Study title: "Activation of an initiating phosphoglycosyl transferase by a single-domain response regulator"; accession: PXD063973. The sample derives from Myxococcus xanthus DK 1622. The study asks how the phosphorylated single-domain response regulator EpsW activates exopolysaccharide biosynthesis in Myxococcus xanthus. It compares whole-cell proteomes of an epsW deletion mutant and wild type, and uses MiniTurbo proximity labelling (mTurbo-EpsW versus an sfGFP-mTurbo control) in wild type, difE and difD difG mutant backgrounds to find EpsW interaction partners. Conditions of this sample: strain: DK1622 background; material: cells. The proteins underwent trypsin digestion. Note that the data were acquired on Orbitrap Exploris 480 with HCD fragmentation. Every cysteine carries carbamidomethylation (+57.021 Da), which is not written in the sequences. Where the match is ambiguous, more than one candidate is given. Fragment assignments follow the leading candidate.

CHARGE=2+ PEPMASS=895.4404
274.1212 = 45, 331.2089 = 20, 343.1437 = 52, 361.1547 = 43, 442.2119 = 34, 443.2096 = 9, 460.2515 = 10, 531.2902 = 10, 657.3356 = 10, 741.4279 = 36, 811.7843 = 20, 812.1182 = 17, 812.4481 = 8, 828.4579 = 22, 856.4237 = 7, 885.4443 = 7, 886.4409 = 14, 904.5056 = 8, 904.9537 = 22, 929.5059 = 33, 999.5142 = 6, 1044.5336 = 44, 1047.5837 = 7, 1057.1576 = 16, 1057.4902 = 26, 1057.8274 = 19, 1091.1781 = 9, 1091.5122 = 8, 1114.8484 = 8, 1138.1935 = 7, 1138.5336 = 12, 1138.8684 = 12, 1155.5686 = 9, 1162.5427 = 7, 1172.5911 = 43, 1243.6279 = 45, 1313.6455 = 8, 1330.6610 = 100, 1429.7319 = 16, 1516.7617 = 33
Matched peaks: 274.12 = b2; 331.21 = y3; 343.14 = b3-H2O; 361.15 = b3; 442.21 = b4-H2O; 460.25 = y4; 531.29 = y5; 741.43 = y7; 828.46 = y8; 886.44 = precursor-H2O++; 929.51 = y9; 1044.53 = y10; 1155.57 = y11-NH3; 1172.59 = y11; 1243.63 = y12; 1313.65 = y13-NH3; 1330.66 = y13; 1429.73 = y14; 1516.76 = y15
Candidate peptides:
  CLSVSAQDTSPLAEGVR | 0.99
Formula: C73H124N22O28S
Precursor mass error: -0.8 ppm
Bonds covered: 12 of 16
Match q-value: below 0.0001
Protein: Protein GrpE (grpE, Q1D4B8)
Species: Myxococcus xanthus
Neutral mass: 1788.866 Da
Order not fixed by the main ion series: C1-L2, P11-L12, G15-R17